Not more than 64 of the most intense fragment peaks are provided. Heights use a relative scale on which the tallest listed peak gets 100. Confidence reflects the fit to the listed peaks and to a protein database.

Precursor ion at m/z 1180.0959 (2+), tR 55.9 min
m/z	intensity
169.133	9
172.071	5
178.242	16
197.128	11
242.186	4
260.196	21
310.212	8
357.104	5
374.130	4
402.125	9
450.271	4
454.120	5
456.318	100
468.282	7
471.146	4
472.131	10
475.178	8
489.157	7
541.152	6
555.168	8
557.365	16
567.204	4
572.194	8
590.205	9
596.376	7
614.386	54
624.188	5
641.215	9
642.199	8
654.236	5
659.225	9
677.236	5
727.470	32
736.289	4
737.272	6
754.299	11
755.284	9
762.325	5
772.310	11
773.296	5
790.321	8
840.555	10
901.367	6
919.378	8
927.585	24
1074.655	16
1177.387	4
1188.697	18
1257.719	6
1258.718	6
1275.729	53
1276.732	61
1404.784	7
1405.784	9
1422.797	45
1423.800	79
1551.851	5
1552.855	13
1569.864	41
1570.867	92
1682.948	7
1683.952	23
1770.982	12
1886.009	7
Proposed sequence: TSNGDDSLFFSNFSLLGTPVLK
P(correct): 99%
Other contenders: none in contention
Modifications: none
Molecular formula: C107H163N25O35
Monoisotopic mass: 2358.1743 Da
Bond coverage: 15 of 21
Source protein: Cystic fibrosis transmembrane conductance regulator (CFTR, P13569)
Protein positions: 421-442
Protein's organism: Homo sapiens
Observed mass: 2358.177 Da
Order not fixed by the main ion series: T1-D5, P19-V20, L21-K22
Annotation: 260.196 is y2 | 456.318 is y4 | 557.365 is y5 | 614.386 is y6 | 727.470 is y7 | 840.555 is y8 | 927.585 is y9 | 1074.655 is y10 | 1188.697 is y11 | 1275.729 is y12 | 1422.797 is y13 | 1569.864 is y14 | 1682.948 is y15 | 475.178 is b5 | 590.205 is b6 | 677.236 is b7 | 790.321 is b8 | 242.186 is y2-H2O | 596.376 is y6-H2O | 1257.719 is y12-H2O | 1404.784 is y13-H2O | 1551.851 is y14-H2O | 572.194 is b6-H2O | 659.225 is b7-H2O | 772.310 is b8-H2O | 773.296 is b8-NH3 | 919.378 is b9-H2O | 762.325 is a8 | 169.133 is int. PV-CO | 172.071 is int. NG | 197.128 is int. PV | 310.212 is int. PVL | 374.130 is int. SNGD | 402.125 is int. NGDD | 1258.718 is y12-H2O 13C | 1276.732 is y12 13C | 1405.784 is y13-H2O 13C

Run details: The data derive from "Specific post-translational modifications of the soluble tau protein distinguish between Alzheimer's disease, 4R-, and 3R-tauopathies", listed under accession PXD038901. Origin (species): Homo sapiens. Sample details: material: post mortem brain cortex. Cleavage enzyme: trypsin. Instrument and fragmentation method: Orbitrap Fusion Lumos, HCD.